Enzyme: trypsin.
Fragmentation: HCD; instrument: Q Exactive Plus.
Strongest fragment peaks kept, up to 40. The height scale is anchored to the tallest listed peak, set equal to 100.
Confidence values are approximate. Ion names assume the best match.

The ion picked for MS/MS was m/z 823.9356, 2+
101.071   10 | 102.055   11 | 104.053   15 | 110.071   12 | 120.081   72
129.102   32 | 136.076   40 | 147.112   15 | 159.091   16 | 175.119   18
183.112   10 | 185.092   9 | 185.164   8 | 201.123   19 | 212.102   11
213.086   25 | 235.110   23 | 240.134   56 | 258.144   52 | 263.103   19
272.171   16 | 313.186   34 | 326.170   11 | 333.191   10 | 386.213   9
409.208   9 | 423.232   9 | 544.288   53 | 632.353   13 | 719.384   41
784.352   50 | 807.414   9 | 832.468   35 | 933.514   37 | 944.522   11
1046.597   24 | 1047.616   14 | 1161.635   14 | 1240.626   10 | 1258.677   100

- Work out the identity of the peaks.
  {"immonium M": 104.053, "immonium F": 120.081, "y1+": 175.119, "b2-H2O+": 183.112, "internal-PD-CO": 185.092, "b2+": 201.123, "internal-NP": 212.102, "internal-PD": 213.086, "b3-H2O+": 240.134, "b3+": 258.144, "y2+": 272.171, "internal-PDL": 326.170, "y3+": 386.213, "y5+": 632.353, "y6+": 719.384, "y7+": 832.468, "y8+": 933.514, "y9+": 1046.597, "y10+": 1161.635, "y11+": 1258.677}

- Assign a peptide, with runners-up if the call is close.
    LSGMPDLTLSFVNPR, 0.99